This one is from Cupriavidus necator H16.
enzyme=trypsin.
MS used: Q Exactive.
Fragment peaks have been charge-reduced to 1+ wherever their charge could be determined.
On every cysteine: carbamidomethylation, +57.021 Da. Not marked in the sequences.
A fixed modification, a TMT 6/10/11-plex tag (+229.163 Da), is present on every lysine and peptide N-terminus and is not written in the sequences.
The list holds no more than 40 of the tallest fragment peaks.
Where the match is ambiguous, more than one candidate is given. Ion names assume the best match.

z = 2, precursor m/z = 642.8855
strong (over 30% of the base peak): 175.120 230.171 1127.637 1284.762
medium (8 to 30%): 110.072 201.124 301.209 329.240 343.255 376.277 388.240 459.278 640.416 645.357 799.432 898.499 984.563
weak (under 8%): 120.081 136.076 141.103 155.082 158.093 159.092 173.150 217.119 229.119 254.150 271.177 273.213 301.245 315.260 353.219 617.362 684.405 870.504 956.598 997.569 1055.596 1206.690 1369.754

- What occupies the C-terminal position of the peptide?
  R, arginine.

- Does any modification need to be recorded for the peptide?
  No.

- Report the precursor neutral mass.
  1283.756 Da [(m/z − 1.00728) × 2].

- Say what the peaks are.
  175.120 y1, 640.416 y6, 984.563 y9, 301.209 b1, 388.240 b2, 459.278 b3, 645.357 b4, 799.432 b6, 898.499 b7, 997.569 b8, 158.093 y1-NH3, 271.177 y2-NH3, 273.213 a1, 617.362 a4, 870.504 a7, 1284.762 precursor, 254.150 internal PGV, 353.219 internal PGVV, 159.092 imm W, 230.171 tag ion

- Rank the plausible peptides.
  ASAWPGVVIR
Assignment confidence: 99%
Also possible: -